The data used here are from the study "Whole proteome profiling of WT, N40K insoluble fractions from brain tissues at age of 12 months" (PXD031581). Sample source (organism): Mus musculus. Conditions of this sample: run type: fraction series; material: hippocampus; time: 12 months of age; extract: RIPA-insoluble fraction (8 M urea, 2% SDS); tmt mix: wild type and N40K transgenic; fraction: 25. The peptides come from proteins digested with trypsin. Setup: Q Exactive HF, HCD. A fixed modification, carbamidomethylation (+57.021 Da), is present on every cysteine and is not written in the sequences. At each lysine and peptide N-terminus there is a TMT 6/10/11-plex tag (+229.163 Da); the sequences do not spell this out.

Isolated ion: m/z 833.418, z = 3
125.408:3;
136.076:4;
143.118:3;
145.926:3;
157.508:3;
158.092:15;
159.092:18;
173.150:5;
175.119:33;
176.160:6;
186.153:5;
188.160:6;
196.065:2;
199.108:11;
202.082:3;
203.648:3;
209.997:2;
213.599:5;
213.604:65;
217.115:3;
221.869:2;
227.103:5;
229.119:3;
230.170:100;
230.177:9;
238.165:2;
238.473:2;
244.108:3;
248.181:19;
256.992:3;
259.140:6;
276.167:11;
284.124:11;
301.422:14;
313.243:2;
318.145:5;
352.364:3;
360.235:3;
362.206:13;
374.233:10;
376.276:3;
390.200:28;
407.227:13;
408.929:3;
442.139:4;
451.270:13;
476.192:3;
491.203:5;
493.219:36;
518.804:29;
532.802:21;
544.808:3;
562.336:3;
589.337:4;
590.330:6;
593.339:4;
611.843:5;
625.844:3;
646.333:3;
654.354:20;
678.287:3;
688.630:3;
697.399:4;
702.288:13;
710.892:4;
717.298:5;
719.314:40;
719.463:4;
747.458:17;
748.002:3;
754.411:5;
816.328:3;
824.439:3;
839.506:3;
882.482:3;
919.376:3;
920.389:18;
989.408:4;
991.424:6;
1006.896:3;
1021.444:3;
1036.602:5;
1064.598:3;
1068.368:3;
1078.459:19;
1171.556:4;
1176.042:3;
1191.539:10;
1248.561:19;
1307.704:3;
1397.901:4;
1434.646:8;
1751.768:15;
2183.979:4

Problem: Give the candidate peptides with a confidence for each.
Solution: CKPGYWGLSASNPEGCTR (near certain)

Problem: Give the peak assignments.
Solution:
175.119,y1
276.167,y2
493.219,y4
719.314,y6
920.389,y8
991.424,y9
1078.459,y10
1191.539,y11
1248.561,y12
1434.646,y13
1751.768,y16
390.200,b1
747.458,b2
374.233,b2++
451.270,b4++
1064.598,b5
532.802,b5++
625.844,b6++
1307.704,b7
654.354,b7++
710.892,b8++
754.411,b9++
158.092,y1-NH3
259.140,y2-NH3
476.192,y4-NH3
702.288,y6-NH3
816.328,y7-NH3
824.439,b11-H2O++
362.206,a1
719.463,a2
1036.602,a5
199.108,int PE-CO
202.082,int SN
227.103,int PE
244.108,int WG
284.124,int PEG
318.145,int PGY
136.076,Y immonium
159.092,W immonium
230.170,cleaved tag

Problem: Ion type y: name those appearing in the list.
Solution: y1, y2, y4, y6, y8, y9, y10, y11, y12, y13 and y16.